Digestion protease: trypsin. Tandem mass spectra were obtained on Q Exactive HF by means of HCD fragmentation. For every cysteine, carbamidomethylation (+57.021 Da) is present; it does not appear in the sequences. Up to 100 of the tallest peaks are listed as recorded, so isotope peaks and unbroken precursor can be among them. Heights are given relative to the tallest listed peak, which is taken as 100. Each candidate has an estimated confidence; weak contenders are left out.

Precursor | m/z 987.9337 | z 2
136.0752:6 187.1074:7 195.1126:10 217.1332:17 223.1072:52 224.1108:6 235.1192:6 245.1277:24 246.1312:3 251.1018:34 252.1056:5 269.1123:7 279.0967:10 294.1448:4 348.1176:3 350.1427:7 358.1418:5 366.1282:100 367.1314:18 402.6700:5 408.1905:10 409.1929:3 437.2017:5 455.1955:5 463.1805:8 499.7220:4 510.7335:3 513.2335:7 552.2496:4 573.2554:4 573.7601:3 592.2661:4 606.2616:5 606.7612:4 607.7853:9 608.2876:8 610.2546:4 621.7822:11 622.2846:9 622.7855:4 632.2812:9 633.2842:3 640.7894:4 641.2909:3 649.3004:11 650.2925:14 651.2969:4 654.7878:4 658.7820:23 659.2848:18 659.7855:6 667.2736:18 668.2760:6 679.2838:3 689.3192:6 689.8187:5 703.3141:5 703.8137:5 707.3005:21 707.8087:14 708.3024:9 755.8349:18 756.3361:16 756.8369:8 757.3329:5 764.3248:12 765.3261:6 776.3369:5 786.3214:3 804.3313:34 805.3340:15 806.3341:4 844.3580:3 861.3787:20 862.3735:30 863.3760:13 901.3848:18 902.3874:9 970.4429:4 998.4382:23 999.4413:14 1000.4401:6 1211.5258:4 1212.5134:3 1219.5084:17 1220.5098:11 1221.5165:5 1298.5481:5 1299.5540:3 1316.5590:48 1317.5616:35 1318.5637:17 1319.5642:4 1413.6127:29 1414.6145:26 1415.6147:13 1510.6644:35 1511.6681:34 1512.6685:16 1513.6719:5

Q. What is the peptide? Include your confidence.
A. SYDVPPPPMEPDHPFYS
Est. probability: 99%
Also possible: n/a

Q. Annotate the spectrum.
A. 136.08 is Imm-Y, 195.11 is int. PP, 217.13 is int. PF-28, 223.11 is a(2), 224.11 is a(2) isotope, 235.12 is int. HP, 245.13 is int. PF, 246.13 is int. PF isotope, 251.10 is b(2), 252.11 is b(2) isotope, 269.11 is y(2), 279.10 is int. YD, 348.12 is b(3)-18, 350.14 is int. PDH, 358.14 is int. PME, 366.13 is b(3), 367.13 is b(3) isotope, 408.19 is int. PFY, 409.19 is int. PFY isotope, 455.20 is int. PPME, 513.23 is y(4), 552.25 is int. PPPME, 610.25 is y(10)^2, 632.28 is y(5)-18, 633.28 is y(5)-18 isotope, 649.30 is int. PPPPME, 650.29 is y(5), 651.30 is y(5) isotope, 658.78 is y(11)^2, 659.28 is y(11)^2 isotope, 659.79 is y(11)^2 2nd isotope, 667.27 is int. PPMEPD, 668.28 is int. PPMEPD isotope, 755.83 is y(13)^2, 756.34 is y(13)^2 isotope, 756.84 is y(13)^2 2nd isotope, 757.33 is int. PDHPFY, 844.36 is y(7)-18, 862.37 is y(7), 863.38 is y(7) isotope, 1219.51 is y(10), 1220.51 is y(10) isotope, 1221.52 is y(10) 2nd isotope, 1298.55 is y(11)-18, 1299.55 is y(11)-18 isotope, 1316.56 is y(11), 1317.56 is y(11) isotope, 1318.56 is y(11) 2nd isotope, 1319.56 is y(11) 3rd isotope, 1413.61 is y(12), 1414.61 is y(12) isotope, 1415.61 is y(12) 2nd isotope, 1510.66 is y(13), 1511.67 is y(13) isotope, 1512.67 is y(13) 2nd isotope, 1513.67 is y(13) 3rd isotope

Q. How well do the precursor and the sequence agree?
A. Error +1.2 ppm vs. calculated m/z 987.9326.